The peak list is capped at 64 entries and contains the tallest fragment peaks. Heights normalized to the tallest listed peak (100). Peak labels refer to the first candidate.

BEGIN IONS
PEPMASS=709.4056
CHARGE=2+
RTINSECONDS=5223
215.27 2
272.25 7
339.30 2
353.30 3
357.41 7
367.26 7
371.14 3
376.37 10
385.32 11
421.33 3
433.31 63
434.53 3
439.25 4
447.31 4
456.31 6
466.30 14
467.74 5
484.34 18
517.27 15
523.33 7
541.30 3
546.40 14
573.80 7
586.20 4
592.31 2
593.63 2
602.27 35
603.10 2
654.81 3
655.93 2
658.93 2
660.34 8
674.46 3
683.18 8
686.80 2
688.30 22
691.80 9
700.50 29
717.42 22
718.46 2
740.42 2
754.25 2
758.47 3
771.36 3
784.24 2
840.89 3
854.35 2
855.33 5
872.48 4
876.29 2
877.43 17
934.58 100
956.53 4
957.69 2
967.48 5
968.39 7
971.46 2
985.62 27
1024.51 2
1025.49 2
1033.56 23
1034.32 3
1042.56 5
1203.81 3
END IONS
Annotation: 934.58 = y7, 433.31 = y2, 602.27 = y10++, 985.62 = b10, 1033.56 = y8, 717.42 = y5, 484.34 = b5, 877.43 = y6, 517.27 = y8++, 466.30 = b5-H2O, 546.40 = y3, 385.32 = b4, 376.37 = y1, 660.34 = y4, 523.33 = b6-H2O, 272.25 = b3, 968.39 = b10-NH3, 357.41 = a4, 367.26 = b4-H2O, 456.31 = a5, 855.33 = b9-NH3, 1042.56 = b11, 967.48 = b10-H2O, 467.74 = y7++, 439.25 = y6++, 872.48 = b9, 1203.81 = y10, 541.30 = b6, 758.47 = b8, 740.42 = b8-H2O, 1024.51 = b11-H2O, 854.35 = b9-H2O, 718.46 = y5 isotope
Sequences that fit:
* TLGLVGC(+57.02)GNIGK(+229.16) (firm, 99%)
Elemental formula: C58[13C]4H109N16[15N]O18S
Calculated mass: 1416.7962 Da
Bond coverage: 10 of 11
Organism: Paratrimastix pyriformis
Precursor neutral mass: 1416.797 Da

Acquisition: Sample from Paratrimastix pyriformis. The sample: material: cells; tmt channels: differential centrifugation subcellular fractions (LOPIT). Cleavage enzyme: trypsin. Mass spectrometer Orbitrap Fusion, fragmentation CID. Low-resolution MS/MS; allow 0.5 m/z on fragment masses.